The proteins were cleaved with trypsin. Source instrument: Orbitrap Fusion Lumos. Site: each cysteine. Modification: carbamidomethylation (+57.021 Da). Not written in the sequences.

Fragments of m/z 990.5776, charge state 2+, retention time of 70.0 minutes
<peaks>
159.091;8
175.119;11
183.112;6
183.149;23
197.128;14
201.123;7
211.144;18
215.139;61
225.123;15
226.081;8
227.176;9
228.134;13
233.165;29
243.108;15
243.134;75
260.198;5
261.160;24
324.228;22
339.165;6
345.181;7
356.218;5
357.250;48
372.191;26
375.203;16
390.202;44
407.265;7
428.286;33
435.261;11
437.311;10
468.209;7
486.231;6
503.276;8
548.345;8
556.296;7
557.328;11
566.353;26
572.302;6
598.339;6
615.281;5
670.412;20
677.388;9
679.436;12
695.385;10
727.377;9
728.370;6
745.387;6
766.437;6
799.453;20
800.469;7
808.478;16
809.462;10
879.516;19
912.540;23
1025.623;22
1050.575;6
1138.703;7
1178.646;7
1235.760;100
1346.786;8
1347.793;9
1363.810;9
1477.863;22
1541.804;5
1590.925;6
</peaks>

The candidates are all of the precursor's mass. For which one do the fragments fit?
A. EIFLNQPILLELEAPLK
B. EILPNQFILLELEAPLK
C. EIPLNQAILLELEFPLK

A, EIFLNQPILLELEAPLK.

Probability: 99%
Interpreted peaks: internal PI-CO 183.15, internal PI 211.14, a2 215.14, b2-H2O 225.12, internal IL 227.18, internal LN 228.13, internal IF-CO 233.17, internal NQ 243.11, b2 243.13, y2 260.20, internal IF 261.16, internal PIL 324.23, internal LLE 356.22, y3 357.25, b3-H2O 372.19, internal FLN 375.20, b3 390.20, y4 428.29, internal PILL 437.31, y5 557.33, internal PILLE 566.35, y6 670.41, internal PILLEL 679.44, b6-H2O 727.38, b6 745.39, y7 799.45, y8 912.54, y9 1025.62, y10 1138.70, y11 1235.76, y12-NH3 1346.79, y12-NH3 M+1 1347.79, y12 1363.81, y13 1477.86